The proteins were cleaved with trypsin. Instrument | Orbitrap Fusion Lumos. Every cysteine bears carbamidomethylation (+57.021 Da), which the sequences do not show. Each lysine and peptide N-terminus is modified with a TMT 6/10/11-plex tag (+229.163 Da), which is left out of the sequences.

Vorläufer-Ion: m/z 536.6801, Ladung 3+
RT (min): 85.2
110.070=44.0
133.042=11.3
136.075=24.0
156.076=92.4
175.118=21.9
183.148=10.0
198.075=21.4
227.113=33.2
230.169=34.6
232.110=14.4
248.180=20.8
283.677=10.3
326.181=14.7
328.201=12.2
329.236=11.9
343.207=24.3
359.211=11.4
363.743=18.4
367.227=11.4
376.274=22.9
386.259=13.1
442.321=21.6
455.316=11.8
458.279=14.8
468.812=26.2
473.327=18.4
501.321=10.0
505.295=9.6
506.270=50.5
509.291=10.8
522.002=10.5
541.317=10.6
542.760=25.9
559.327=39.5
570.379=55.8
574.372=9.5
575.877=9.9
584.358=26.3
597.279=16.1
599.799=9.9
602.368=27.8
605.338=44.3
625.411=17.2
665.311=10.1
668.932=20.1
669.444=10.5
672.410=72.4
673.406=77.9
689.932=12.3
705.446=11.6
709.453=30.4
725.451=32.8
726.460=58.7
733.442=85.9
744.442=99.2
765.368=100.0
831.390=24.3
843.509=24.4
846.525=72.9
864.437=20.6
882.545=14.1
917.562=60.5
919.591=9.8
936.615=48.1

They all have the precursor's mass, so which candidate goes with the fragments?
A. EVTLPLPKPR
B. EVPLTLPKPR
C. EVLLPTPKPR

Pick A, EVTLPLPKPR.

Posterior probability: 0.99
Fragment matches: 175.118 -> y1+; 363.743 -> y4++; 936.615 -> y6+; 468.812 -> y6++; 575.877 -> y8++; 625.411 -> y9++; 359.211 -> b1+; 458.279 -> b2+; 559.327 -> b3+; 672.410 -> b4+; 882.545 -> b6+; 668.932 -> b8++; 709.453 -> y4-NH3+; 919.591 -> y6-NH3+; 541.317 -> b3-H2O+; 230.169 -> whole tag